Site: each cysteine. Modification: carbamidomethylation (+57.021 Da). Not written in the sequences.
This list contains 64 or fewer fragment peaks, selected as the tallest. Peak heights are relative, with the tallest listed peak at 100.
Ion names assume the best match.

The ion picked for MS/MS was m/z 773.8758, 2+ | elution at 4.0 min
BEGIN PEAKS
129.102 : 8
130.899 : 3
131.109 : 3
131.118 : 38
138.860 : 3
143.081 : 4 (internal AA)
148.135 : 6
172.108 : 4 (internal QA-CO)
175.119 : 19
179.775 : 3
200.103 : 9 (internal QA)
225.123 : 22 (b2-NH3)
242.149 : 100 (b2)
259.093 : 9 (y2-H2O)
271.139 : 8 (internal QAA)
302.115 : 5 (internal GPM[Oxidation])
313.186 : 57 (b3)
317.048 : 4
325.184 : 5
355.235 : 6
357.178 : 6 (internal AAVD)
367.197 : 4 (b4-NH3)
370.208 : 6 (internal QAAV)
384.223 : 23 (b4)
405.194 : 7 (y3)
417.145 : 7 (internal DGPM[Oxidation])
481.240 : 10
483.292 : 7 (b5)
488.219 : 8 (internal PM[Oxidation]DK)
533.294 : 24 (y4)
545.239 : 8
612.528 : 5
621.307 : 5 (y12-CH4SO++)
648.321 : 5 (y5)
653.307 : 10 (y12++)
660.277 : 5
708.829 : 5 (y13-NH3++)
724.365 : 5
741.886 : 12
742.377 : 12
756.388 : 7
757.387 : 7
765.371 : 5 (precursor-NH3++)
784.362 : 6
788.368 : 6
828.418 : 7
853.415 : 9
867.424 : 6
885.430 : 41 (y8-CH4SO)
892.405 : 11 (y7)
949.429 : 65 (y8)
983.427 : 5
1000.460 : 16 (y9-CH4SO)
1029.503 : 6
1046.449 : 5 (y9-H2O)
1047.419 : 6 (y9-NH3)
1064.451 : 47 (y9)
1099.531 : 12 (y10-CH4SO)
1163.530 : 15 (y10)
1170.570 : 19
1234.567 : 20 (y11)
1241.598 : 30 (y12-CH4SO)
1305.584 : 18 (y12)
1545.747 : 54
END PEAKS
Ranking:
- LQAAVDGPM[Oxidation]DKKEE: confident, 99%
Modified residues: oxidation on M9
Matched intensity: 68%
Order taken from the database: L1-Q2, P8-M9, K12-E14

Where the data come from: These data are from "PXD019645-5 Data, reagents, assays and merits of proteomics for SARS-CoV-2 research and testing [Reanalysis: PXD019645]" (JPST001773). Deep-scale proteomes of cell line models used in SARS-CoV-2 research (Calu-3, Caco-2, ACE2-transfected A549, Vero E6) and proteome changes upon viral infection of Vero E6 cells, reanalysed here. Peptides were generated by digestion with trypsin. Acquisition instrument: Orbitrap Fusion Lumos.